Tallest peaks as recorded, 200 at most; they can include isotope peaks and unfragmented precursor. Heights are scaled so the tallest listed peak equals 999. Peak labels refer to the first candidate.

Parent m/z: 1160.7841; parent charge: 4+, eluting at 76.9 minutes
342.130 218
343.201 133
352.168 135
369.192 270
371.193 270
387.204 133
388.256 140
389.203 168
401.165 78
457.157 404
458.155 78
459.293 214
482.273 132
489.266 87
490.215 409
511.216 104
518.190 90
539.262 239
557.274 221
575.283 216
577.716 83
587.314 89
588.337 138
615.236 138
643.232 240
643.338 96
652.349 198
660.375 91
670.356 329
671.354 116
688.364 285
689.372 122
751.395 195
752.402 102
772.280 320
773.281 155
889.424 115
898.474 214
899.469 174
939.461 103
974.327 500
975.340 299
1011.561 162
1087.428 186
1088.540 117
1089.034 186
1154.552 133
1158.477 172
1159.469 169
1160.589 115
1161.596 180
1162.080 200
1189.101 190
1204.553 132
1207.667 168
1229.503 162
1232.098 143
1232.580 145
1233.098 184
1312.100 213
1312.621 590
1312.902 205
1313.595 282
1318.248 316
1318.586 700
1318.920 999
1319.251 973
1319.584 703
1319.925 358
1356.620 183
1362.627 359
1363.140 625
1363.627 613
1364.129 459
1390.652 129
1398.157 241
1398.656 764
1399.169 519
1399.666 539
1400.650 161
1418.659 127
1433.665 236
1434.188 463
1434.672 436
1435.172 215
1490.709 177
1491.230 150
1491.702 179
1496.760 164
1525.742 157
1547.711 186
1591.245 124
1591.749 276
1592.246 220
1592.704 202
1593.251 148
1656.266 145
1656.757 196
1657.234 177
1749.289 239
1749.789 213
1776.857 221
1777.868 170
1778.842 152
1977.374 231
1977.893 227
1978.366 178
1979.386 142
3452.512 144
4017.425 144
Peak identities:
internal PED 342.13
b3-H2O 369.19
internal DLAA 371.19
b3 387.20
y3 388.26
internal ISTS 389.20
internal PEDD 457.16
y4 459.29
internal FYEA 511.22
internal DWES 518.19
b5-H2O 557.27
b5 575.28
y5 588.34
internal PEDDW 643.23
a6 660.38
b6-H2O 670.36
b6-H2O 13C 671.35
b6 688.36
b6 13C 689.37
y6 751.40
y6 13C 752.40
internal PEDDWE 772.28
internal PEDDWE 13C 773.28
y7 898.47
y7 13C 899.47
y8 1011.56
y18^2+ 1088.54
y18^2+ 13C 1089.03
y31^3+ 1204.55
y10 1207.67
y21^2+ 1232.10
y22^2+ 1312.10
y34^3+ 1318.25
y34^3+ 13C 1318.59
y34^3+ 13C2 1318.92
y34^3+ 13C3 1319.25
y23^2+ 1362.63
y23^2+ 13C 1363.14
y24^2+ 1398.16
y24^2+ 13C 1398.66
y37^3+ 1418.66
y25^2+ 1433.67
y13 1525.74
y27^2+ 1547.71
y28^2+ 1591.25
y28^2+ 13C 1591.75
y28^2+ 13C2 1592.25
y15 1776.86
y15 13C 1777.87
Best candidate: WISTSIPEDDWESDLAATC[Carbamidomethyl]SAEYHVHNAC[Carbamidomethyl]SPVLFYEAIQK
Probability: 99%
Competing matches: nothing close
Modifications: carbamidomethylation on C19 and carbamidomethylation on C29
Calculated mass: 4639.0948 Da
Precursor error: +2.7 ppm
Matched intensity: 48%
Precursor neutral mass: 4639.107 Da

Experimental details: The protease here was trypsin. Fragmentation | HCD.